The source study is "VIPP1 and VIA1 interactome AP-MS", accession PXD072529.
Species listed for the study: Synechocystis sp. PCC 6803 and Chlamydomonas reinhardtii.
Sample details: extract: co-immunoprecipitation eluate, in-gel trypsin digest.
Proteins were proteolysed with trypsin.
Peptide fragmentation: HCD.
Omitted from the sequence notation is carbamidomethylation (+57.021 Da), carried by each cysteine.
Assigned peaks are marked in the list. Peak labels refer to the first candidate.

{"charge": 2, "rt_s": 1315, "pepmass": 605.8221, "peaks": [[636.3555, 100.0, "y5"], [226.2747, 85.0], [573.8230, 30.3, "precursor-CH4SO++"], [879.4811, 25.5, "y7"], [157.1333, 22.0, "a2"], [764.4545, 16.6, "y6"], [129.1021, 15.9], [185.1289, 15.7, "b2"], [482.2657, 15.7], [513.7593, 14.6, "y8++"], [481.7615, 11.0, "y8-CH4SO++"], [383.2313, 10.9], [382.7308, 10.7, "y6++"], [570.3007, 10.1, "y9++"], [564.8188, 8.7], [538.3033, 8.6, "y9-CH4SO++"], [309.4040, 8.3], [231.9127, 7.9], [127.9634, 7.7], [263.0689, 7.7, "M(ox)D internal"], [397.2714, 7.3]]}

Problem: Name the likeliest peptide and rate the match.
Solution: ALM(ox)DKPHNIR - almost certain